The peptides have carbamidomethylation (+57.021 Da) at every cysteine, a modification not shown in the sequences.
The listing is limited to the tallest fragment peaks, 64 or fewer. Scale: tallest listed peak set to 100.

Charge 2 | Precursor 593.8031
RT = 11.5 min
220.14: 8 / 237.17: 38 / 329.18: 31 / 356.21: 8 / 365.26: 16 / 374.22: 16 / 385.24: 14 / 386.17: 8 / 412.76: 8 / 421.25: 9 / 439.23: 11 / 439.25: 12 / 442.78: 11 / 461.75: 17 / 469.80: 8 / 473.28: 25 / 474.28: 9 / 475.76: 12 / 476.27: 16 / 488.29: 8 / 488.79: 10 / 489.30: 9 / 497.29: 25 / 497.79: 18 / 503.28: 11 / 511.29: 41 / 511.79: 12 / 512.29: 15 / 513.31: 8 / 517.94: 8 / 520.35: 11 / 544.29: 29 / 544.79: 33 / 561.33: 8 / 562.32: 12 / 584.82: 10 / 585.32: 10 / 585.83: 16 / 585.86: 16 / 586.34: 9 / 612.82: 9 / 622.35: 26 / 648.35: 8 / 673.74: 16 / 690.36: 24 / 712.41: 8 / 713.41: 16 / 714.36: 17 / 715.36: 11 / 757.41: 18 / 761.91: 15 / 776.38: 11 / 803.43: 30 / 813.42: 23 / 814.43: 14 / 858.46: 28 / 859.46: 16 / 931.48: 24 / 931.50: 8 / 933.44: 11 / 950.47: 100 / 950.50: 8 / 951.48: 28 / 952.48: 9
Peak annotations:
y2 +YF 329.18
y5 +KEQ 714.36
y6 +V 813.42
y7 +H 950.47
y7++ 475.76
y8++ +H 544.29
b2 +VH 237.17
b3 +H 374.22
b4 +V 473.28
b7 +KEQ 858.46
b8++ +Y 511.29
y3-H2O 439.25
y7-NH3 933.44
b3-H2O 356.21
b6-H2O 712.41
b6-NH3 713.41
parent-H2O++ 584.82
b4 isotope 474.28
y6 isotope 814.43
b7 isotope 859.46
Plausible peptides: {"VHHVKEQYF": 0.99}
Modified residues: none | Formula: C56H79N15O14 | Error: -1.2 ppm | Share of listed intensity explained: 43% | Bonds covered: 6 of 8 | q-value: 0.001 | Source protein: Bcl-2-associated transcription factor 1 (BCLAF1, Q9NYF8) | Residues: 613-621 | Observed mass: 1185.592 Da | Order not shown by the fragments: K5-Q7

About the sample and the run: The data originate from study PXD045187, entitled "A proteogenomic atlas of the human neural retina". The sample comes from Homo sapiens. Experimental condition: material: neural retina; clinical group: healthy (no visual impairment). The digesting enzyme was chymotrypsin. The data come from timsTOF Pro 2. Expect fragment mass errors of up to 0.5 m/z.